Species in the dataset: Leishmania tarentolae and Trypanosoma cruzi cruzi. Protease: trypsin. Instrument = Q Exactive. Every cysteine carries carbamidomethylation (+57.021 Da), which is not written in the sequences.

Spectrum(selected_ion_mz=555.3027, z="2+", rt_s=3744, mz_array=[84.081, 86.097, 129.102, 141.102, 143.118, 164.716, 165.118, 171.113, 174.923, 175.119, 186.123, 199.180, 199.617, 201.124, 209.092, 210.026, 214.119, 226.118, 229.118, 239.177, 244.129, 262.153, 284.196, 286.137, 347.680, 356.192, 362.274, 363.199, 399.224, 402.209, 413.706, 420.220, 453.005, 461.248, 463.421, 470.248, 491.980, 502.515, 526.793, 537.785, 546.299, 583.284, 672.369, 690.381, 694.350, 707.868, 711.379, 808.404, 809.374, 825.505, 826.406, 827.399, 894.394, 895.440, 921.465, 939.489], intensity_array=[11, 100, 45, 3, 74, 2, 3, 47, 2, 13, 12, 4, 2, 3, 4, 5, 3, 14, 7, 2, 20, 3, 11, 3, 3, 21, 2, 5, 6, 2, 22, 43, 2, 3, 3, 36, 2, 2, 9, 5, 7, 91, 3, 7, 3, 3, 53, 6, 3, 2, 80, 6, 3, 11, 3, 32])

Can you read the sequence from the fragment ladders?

Precursor at m/z 555.3027 and 2+, hence neutral mass 1108.591 Da.

y-ion ladder, read starting at the C-terminus, from H2O plus a proton (19.018):
y1 175.119: +156.101 = R
y2 262.153: +87.034 = S
y3 363.199: +101.046 = T
y4 420.220: +57.021 = G
y5 583.284: +163.064 = Y
y6 711.379: +128.095 = K
y7 826.406: +115.027 = D
y8 939.489: +113.083 = L/I
How far from the last y ion to MH+? 170.11 = tentatively A + V, or G + L/I, order unknown

The b-ion series, read from the N-terminus, with a start of 1.007 (one proton):
b2 171.113: +170.106 = tentatively A + V, or G + L/I, order unknown
b3 284.196: +113.083 = L/I
b4 399.224: +115.028 = D
b6 690.381: +291.157 = tentatively K + Y, order unknown

These steps get as far as {170.106}LDKYGTSR, leaving the gaps open. Any L could be I.

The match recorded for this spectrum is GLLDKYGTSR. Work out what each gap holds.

GL weighs 170.106, for the gap of 170.106.
Its calculated mass is 1108.588 Da, and the precursor gives 1108.591.

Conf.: firm
Assigned peaks: 86.097 (Imm-L/I), 583.284 (y5), 826.406 (y7), 143.118 (a2), 711.379 (y6), 171.113 (b2), 420.220 (y4), 470.248 (y8 2+), 939.489 (y8), 413.706 (y7 2+), 356.192 (y6 2+), 244.129 (DK internal), 175.119 (y1), 284.196 (b3), 84.081 (Imm-K-NH3), 526.793 (y9 2+), 546.299 (precursor-H2O 2+), 229.118 (LD internal), 690.381 (b6), 399.224 (b4), 363.199 (y3), 809.374 (y7-NH3), 461.248 (y8-H2O 2+), 347.680 (y6-NH3 2+), 262.153 (y2), 672.369 (b6-H2O), 201.124 (LD-CO internal), 694.350 (y6-NH3), 402.209 (y4-H2O)